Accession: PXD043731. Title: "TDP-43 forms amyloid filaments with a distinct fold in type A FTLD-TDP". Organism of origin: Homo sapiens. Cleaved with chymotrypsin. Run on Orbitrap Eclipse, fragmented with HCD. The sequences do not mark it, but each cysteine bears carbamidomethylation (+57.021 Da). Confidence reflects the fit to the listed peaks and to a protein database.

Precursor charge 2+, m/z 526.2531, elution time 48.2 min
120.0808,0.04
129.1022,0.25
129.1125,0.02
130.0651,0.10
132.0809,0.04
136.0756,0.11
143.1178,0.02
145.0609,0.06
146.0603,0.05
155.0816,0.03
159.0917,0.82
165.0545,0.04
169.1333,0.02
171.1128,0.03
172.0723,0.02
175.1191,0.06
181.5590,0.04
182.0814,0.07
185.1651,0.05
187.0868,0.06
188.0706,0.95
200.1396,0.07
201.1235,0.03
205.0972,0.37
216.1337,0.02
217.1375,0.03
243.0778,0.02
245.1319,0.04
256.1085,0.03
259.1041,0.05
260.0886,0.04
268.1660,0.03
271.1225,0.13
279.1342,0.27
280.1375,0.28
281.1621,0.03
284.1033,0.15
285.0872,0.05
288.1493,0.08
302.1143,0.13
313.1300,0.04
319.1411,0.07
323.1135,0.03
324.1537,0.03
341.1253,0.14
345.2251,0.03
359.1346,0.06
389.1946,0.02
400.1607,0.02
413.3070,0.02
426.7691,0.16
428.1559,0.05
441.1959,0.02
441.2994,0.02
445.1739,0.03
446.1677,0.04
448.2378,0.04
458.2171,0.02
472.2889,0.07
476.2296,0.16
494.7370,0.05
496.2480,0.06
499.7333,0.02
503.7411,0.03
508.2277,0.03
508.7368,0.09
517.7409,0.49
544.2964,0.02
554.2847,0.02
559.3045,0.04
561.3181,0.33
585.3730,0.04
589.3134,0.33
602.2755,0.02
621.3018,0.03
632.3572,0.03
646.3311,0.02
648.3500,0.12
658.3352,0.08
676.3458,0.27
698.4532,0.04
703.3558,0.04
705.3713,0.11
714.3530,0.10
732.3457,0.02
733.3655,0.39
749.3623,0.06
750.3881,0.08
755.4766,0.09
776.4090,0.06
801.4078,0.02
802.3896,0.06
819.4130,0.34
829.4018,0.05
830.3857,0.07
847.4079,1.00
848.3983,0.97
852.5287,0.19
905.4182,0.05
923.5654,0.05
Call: MRTSISGNW
Reliability: 0.99
Modified residues: none
Error: -0.0 ppm
Bonds covered: 7 of 8
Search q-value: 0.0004
Stretches of unproven order: M1-R2
Assignments:
* 205.0972 = y1
* 319.1411 = y2
* 288.1493 = b2
* 389.1946 = b3
* 476.2296 = b4
* 589.3134 = b5
* 676.3458 = b6
* 733.3655 = b7
* 847.4079 = b8
* 187.0868 = y1-H2O
* 302.1143 = y2-NH3
* 359.1346 = y3-NH3
* 446.1677 = y4-NH3
* 271.1225 = b2-NH3
* 458.2171 = b4-H2O
* 658.3352 = b6-H2O
* 829.4018 = b8-H2O
* 830.3857 = b8-NH3
* 448.2378 = a4
* 561.3181 = a5
* 648.3500 = a6
* 705.3713 = a7
* 819.4130 = a8
* 517.7409 = prec-NH3++
* 259.1041 = SGN internal
* 129.1125 = immonium R
* 159.0917 = immonium W